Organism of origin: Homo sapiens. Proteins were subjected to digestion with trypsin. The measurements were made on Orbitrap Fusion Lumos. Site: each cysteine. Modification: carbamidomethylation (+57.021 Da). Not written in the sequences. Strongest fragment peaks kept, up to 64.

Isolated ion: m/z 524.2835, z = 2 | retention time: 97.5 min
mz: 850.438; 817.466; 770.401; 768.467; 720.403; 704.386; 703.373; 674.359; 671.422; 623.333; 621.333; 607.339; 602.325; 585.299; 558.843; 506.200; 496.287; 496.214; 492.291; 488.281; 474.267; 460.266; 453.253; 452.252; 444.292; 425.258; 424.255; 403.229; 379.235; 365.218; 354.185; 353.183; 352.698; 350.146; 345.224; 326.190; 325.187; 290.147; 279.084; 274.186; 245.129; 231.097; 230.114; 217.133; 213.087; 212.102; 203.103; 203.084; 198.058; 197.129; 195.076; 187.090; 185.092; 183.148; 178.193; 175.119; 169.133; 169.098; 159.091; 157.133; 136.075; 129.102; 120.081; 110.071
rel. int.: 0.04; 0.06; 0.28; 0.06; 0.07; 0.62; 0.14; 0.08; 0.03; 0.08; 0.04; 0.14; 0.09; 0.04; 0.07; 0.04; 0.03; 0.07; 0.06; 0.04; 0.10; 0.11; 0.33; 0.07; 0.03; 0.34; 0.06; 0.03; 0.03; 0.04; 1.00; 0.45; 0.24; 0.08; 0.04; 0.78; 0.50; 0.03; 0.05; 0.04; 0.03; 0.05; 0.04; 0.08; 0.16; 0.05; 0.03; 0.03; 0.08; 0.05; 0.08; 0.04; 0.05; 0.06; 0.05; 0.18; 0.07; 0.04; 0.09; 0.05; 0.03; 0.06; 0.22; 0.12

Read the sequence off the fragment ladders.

Precursor: m/z 524.2835; charge: 2+; neutral mass: 1046.552 Da.

Stepping through the y ions from the C-terminus, beginning from water plus a proton (19.018):
y1 175.119: +156.101 = R
y2 274.186: +99.067 = V
y3 460.266: +186.080 = W
y4 607.339: +147.073 = F
y5 704.386: +97.047 = P
y6 817.466: +113.080 = L/I
What is left from the last y ion to MH+: 230.09 = a gap consistent with E + T, or M + V

Together the steps give <gap 230.09>LPFWVR, with each open stretch written as its mass. Any L could be I.

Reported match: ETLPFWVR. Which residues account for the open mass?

The gap of 230.09 is ET, calculated 230.090.
The peptide's calculated mass is 1046.555 Da.

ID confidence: 0.99
Assigned peaks:
y1 175.119
y2 274.186
y3 460.266
y4 607.339
y5 704.386
y5^2 352.698
y6 817.466
b2 231.097
b2-18 213.087
a2 203.103
imm F 120.081
imm W 159.091